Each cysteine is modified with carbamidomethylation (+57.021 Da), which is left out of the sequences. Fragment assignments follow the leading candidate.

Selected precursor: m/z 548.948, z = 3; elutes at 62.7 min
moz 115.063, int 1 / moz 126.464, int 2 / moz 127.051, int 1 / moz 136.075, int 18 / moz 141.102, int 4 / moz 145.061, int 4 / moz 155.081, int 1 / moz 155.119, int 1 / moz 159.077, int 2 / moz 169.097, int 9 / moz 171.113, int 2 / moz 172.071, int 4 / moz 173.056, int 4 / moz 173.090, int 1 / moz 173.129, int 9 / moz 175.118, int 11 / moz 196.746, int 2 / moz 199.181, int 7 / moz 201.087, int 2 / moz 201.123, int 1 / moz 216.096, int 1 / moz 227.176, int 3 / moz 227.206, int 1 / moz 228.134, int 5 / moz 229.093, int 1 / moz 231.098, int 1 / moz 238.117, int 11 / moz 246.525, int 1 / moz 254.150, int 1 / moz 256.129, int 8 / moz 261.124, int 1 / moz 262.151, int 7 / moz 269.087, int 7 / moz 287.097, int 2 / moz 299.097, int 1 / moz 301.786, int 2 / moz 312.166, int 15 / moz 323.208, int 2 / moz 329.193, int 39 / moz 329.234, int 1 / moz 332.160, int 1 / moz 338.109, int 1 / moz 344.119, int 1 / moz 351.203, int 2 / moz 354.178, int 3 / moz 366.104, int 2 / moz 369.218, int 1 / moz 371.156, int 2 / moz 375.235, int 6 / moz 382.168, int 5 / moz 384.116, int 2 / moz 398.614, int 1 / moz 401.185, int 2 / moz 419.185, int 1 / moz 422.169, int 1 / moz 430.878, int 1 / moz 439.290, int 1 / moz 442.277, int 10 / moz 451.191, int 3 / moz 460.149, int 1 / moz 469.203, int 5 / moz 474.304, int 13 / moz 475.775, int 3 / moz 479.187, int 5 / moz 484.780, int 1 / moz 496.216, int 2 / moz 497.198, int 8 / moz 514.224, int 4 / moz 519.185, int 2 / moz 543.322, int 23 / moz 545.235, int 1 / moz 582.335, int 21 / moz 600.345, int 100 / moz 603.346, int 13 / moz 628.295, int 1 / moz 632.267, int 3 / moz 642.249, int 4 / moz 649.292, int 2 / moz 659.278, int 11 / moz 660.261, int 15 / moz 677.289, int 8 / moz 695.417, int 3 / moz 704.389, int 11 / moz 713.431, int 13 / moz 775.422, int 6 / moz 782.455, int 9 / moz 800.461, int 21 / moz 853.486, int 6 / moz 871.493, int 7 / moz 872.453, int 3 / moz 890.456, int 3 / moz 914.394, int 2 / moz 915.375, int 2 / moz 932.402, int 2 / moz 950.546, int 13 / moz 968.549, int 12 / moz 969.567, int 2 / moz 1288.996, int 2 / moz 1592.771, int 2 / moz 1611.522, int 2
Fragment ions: 175.12 -> y1 +R | 329.19 -> y3 +PG | 442.28 -> y4 +L | 543.32 -> y5 +T | 600.35 -> y6 +G | 713.43 -> y7 +I | 800.46 -> y8 +S | 871.49 -> y9 +A | 968.55 -> y10 +P | 484.78 -> y10 2+ | 173.06 -> b2 +DG | 287.10 -> b3 +N | 344.12 -> b4 +G | 514.22 -> b6 +GL | 677.29 -> b7 +Y | 932.40 -> b10 +PAS | 312.17 -> y3-NH3 | 582.34 -> y6-H2O | 695.42 -> y7-H2O | 782.46 -> y8-H2O | 853.49 -> y9-H2O | 950.55 -> y10-H2O | 475.78 -> y10-H2O 2+ | 269.09 -> b3-H2O | 384.12 -> b5-NH3 | 496.22 -> b6-H2O | 497.20 -> b6-NH3 | 659.28 -> b7-H2O | 660.26 -> b7-NH3 | 914.39 -> b10-H2O | 915.38 -> b10-NH3 | 145.06 -> a2 | 649.29 -> a7 | 141.10 -> int PA-CO | 155.08 -> int PG | 159.08 -> int AS | 169.10 -> int PA | 171.11 -> int GL | 172.07 -> int GN | 173.13 -> int SI-CO | 201.12 -> int SI | 228.13 -> int GGL | 229.09 -> int GNG | 238.12 -> int PAS-H2O | 256.13 -> int PAS | 261.12 -> int YP | 332.16 -> int YPA | 136.08 -> immonium Y
Proposed peptide: DGNGGLYPASIGTLPGR
Probability: 0.99
Mods: none
Chemical formula: C71H113N21O24
Explained intensity: 75%
Bonds covered: 13 of 16
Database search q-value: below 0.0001
Organism: Sordaria macrospora
Observed mass: 1643.822 Da
Another precursor seems to contribute: ILAESAGLDATEVLSR [z=3] - 227.18 -> b2 | 262.15 -> y2 | 375.24 -> y3 | 474.30 -> y4 | 603.35 -> y5 | 704.39 -> y6 | 890.46 -> y8

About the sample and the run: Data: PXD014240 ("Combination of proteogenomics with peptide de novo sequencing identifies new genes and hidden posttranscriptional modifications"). Origin (species): Sordaria macrospora. Recorded for this sample: strain: R19027 (wild type); genotype: wild type; genome: PRJNA391581; material: mycelium; time: 7 days; medium: BMM liquid medium; method: trypsin digestion, pH 8. The peptides come from proteins digested with trypsin.